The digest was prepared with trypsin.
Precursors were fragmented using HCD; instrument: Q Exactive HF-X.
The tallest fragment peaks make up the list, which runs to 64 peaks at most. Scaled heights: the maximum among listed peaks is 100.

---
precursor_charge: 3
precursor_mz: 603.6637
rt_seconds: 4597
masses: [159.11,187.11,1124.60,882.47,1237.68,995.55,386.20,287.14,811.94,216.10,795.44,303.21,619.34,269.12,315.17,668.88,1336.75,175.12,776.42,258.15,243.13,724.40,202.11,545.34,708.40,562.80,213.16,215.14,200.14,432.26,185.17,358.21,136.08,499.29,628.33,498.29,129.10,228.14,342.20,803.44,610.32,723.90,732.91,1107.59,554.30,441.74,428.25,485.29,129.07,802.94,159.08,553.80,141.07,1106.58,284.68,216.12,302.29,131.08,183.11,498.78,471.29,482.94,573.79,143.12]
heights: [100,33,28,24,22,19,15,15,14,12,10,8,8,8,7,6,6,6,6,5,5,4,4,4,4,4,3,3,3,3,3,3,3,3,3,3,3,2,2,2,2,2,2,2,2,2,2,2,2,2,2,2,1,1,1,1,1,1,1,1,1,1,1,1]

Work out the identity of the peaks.
y1 +R at 175.12, y2 +K at 303.21, y3 +E at 432.26, y4 +L at 545.34, y5 +Y at 708.40, y6 +S at 795.44, y7 +S at 882.47, y7++ at 441.74, y8 +L at 995.55, y9 +E at 1124.60, y9++ at 562.80, y10 +I at 1237.68, y10++ at 619.34, y11 +V at 1336.75, y11++ at 668.88, y12++ +Q at 732.91, y13++ +S at 776.42, y14++ +A at 811.94, b2 +SV at 187.11, b3 +A at 258.15, y9-H2O at 1106.58, y9-H2O++ at 553.80, y12-H2O++ at 723.90, y12-NH3++ at 724.40, y14-H2O++ at 802.94, b6-H2O at 554.30, a2 at 159.11, int AS-CO at 131.08, int AS-H2O at 141.07, int AS at 159.08, int VI-CO at 185.17, int QV-CO at 200.14, int VI at 213.16, int IE-CO at 215.14, int SQ at 216.10, int QV at 228.14, int IE at 243.13, int ASQ-H2O at 269.12, int ASQ at 287.14, int SQV at 315.17, int VIE at 342.20, int VASQ at 386.20, int SQVI at 428.25, immonium Y at 136.08, y14-H2O++ iso1 at 803.44

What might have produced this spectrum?
SVASQVIELSSYLEKR
Reliability: secure, 99%

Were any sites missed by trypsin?
Yes; the enzyme missed 1, after K15.

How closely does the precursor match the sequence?
The m/z should be 603.6633 in theory, so the error is +0.7 ppm.